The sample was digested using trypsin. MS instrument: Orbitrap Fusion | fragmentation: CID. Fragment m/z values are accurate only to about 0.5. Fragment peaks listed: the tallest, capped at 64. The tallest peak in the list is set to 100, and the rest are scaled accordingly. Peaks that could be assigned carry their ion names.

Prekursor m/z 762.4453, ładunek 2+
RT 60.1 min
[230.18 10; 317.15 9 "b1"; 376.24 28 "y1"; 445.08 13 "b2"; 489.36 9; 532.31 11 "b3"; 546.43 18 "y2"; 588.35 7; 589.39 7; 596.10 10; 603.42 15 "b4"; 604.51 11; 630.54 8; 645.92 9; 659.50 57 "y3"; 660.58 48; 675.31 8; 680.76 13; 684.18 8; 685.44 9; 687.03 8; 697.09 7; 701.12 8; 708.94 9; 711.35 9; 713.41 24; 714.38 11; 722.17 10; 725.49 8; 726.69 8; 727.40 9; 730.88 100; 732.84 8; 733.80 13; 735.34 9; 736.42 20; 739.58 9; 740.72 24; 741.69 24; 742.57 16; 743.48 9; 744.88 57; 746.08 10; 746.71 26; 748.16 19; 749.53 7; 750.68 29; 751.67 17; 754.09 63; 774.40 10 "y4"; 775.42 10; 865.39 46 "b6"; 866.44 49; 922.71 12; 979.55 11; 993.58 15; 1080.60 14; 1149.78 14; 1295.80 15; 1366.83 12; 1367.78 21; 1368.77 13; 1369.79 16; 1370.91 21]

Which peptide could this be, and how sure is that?
[+229.1629]-SQSAFDLK[+42.0106]K[+229.1629] (prob. 99%)